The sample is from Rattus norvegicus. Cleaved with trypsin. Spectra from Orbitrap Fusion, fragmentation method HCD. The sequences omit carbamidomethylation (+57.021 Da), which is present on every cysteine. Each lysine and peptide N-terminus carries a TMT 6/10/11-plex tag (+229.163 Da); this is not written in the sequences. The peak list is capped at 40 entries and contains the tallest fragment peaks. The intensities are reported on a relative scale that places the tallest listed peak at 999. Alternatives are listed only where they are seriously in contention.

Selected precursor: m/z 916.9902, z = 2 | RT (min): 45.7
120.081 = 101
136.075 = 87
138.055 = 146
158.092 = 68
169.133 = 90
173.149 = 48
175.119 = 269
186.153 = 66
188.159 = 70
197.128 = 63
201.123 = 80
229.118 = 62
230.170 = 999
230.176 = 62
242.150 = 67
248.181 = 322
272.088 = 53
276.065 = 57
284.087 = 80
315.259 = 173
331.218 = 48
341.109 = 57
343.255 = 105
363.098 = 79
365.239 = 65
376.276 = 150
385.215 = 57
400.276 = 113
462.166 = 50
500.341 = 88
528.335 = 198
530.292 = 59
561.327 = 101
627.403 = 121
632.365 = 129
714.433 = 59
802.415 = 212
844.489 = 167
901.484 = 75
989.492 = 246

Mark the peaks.
- 230.170: intact tag
- 175.119: y1
- 989.492: b7
- 528.335: b3
- 315.259: a1
- 844.489: y7
- 627.403: b4
- 400.276: b2
- 343.255: b1
- 500.341: a3
- 363.098: internal-SCD
- 158.092: y1-NH3
- 714.433: b5
- 462.166: internal-VSCD

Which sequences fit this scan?
IGQVSCDIQIISDR
Confidence: 99%

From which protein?
Plexin-D1 (Plxnd1, D4AA77), residues 1288 to 1301; it is shared, with other genes numbering 1.

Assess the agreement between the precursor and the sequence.
Theory gives m/z 916.9905; the error is then -0.3 ppm.

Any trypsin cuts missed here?
None were missed.

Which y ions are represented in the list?
y1 and y7.